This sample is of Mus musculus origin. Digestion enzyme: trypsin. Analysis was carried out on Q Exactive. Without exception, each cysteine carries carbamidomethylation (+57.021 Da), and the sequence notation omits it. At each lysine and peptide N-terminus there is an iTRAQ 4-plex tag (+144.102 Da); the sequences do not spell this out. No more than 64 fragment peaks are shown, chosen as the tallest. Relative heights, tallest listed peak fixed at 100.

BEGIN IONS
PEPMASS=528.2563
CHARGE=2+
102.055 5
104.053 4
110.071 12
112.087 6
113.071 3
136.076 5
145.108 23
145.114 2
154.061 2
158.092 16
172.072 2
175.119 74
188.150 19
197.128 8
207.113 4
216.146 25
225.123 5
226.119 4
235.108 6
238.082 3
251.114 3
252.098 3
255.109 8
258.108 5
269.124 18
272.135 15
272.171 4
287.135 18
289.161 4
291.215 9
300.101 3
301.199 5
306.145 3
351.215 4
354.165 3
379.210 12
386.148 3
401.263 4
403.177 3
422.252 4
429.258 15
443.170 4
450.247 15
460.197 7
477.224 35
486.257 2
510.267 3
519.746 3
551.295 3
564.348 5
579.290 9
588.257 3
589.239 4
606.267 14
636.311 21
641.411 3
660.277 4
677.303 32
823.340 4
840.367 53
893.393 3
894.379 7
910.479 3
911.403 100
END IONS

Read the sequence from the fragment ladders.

Precursor (2+) at m/z 528.2563: neutral mass 1054.498 Da.

y ions, from the C-terminus, starting at water plus a proton (19.018):
y1 175.119: +156.101 = R
y2 289.161: +114.042 = N
y4 477.224: +188.063 = a gap that fits G + M, or S + T (order open)
y5 606.267: +129.043 = E
y6 677.303: +71.036 = A
y7 840.367: +163.064 = Y
Delta mass, final y ion to intact peptide (MH+): 215.14 = A with the terminal +144.10

From a start of one proton (1.007), the b ions read from the N-terminal end:
b1 216.146: +215.139 = A with the terminal +144.10
b2 379.210: +163.064 = Y
b3 450.247: +71.037 = A
b4 579.290: +129.043 = E
b5 636.311: +57.021 = G
Taking water and the last b ion from MH+ leaves 401.18 = a stretch of undetermined residues

Joining the ladders at b 636.311 and y 289.161: 131.04 = M

The peptide AYAEGMNR is the match, with a theoretical mass of 1054.499 Da.

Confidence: high, 99%
Peak annotations: 175.119 = y1 | 289.161 = y2 | 477.224 = y4 | 606.267 = y5 | 677.303 = y6 | 840.367 = y7 | 216.146 = b1 | 379.210 = b2 | 450.247 = b3 | 579.290 = b4 | 636.311 = b5 | 158.092 = y1-17 | 272.135 = y2-17 | 403.177 = y3-17 | 460.197 = y4-17 | 588.257 = y5-18 | 589.239 = y5-17 | 660.277 = y6-17 | 823.340 = y7-17 | 188.150 = a1 | 351.215 = a2 | 422.252 = a3 | 551.295 = a4 | 519.746 = prec-17^2 | 207.113 = int(YA-28) | 235.108 = int(YA) | 258.108 = int(AEG) | 102.055 = E immonium | 104.053 = M immonium | 112.087 = R-17 immonium | 136.076 = Y immonium | 145.108 = intact tag